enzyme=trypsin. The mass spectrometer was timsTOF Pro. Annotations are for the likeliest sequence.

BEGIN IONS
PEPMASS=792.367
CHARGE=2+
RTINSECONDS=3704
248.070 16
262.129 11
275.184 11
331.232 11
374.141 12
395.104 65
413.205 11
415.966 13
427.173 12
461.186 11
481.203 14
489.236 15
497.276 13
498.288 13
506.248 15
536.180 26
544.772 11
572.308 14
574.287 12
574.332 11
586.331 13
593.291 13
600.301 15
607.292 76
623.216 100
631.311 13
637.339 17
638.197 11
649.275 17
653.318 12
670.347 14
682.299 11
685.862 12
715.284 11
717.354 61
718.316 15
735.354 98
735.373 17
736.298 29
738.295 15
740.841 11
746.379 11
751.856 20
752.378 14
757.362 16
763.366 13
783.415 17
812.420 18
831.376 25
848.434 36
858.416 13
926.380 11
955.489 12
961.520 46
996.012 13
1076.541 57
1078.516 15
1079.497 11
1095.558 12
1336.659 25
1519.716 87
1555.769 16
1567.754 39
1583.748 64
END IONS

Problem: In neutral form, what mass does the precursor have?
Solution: 1582.719 Da = 2 × (m/z − 1.00728).

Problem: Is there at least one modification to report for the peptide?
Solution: Yes, this peptide has carbamidomethylation on C2 and oxidation on M3.

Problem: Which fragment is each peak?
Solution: y4 506.248, y5 607.292, y6 735.354, y7 848.434, y8 961.520, y9 1076.541, y11 1336.659, b2 248.070, b3 395.104, b5 623.216, b6 736.298, y6-NH3 718.316, b7-H2O 831.376, int(TTEE) 461.186, int(M(ox)LDL) 489.236, int(C(cam)M(ox)LD) 536.180

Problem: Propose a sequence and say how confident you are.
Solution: SC(cam)M(ox)LDLIQTTEEK
Estimated probability: 0.99
Not ruled out: nothing close

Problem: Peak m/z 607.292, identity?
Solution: The signal at m/z 607.292 corresponds to y5, namely the last 5 residues (TTEEK), charge 1+.

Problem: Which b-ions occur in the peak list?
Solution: b2, b3, b5 and b6.